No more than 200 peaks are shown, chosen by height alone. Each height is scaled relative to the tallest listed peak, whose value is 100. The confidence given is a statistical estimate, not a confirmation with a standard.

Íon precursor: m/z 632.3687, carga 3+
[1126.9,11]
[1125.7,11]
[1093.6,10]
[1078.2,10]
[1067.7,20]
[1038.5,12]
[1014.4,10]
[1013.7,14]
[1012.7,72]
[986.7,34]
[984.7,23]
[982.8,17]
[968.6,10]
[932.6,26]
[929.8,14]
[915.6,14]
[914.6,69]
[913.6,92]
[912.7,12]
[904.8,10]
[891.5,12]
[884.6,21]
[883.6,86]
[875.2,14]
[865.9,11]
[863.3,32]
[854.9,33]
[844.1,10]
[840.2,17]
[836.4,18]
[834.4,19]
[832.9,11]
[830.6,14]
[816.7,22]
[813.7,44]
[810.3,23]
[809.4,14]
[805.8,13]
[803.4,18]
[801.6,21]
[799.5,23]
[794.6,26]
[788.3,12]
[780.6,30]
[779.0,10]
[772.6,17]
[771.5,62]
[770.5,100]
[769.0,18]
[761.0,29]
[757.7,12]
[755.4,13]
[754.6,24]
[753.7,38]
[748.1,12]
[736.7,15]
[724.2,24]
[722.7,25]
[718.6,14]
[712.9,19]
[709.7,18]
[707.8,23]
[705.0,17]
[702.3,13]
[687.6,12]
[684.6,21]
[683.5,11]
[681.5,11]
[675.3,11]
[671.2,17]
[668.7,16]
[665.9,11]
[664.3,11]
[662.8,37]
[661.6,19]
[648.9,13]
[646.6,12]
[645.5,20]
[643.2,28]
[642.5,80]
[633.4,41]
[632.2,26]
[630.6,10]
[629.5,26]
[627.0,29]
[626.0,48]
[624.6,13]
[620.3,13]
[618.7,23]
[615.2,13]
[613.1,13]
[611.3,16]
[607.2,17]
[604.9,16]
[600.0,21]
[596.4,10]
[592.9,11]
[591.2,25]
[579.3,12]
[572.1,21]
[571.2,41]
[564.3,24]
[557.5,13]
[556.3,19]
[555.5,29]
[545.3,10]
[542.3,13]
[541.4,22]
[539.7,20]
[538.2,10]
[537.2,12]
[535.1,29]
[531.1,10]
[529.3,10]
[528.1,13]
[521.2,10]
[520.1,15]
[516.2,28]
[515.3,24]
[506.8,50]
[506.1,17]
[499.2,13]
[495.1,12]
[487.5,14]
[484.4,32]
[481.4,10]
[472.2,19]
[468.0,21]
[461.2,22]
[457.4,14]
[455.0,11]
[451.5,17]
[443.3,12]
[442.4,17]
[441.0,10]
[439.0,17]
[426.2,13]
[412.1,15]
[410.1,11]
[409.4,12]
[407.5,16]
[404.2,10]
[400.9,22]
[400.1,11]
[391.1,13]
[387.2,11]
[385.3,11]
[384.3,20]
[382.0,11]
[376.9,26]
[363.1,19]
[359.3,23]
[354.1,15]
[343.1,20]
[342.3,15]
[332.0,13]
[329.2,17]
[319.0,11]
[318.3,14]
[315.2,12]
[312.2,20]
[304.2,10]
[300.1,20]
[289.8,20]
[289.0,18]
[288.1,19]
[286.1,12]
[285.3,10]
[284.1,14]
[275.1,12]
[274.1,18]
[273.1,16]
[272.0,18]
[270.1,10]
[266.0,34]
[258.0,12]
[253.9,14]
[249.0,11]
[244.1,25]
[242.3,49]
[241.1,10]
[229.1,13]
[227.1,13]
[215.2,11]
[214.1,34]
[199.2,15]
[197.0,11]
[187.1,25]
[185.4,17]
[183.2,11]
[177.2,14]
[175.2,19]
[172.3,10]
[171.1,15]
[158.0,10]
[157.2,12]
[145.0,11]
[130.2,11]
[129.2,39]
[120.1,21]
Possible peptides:
1) RMAIVLDNVIQSAPVIR	0.99
Modified residues: none
Matched intensity: 23%
Cleavages seen: 10 of 16
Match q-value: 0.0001
Protein match: Protein translocase subunit SecD (secD, A0A1S1P3C0)
Organism: Methylorubrum extorquens
Order not fixed by the main ion series: R1-A3, I4-V5, S12-A13, P14-I16
What each peak is:
129.2: a1
175.2: y1
359.3: b3
442.4: y8^2
457.4: b8^2
484.4: y4
506.8: b9^2
642.5: y6
662.8: y12^2
684.6: b6
769.0: y14^2
770.5: y7
771.5: y7 M+1
799.5: b7
883.6: y8
884.6: y8 M+1
913.6: b8
914.6: b8 M+1
1012.7: b9
1013.7: b9 M+1
1125.7: b10

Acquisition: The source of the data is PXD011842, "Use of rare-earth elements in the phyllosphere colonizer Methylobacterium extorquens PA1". Origin (species): Methylorubrum extorquens PA1. Recorded for this sample: strain: PA1; material: bacterial cells. Enzymatic digestion was performed using trypsin. Instrument: Orbitrap Fusion (fragmentation by HCD). Fragment tolerance: 0.5 m/z.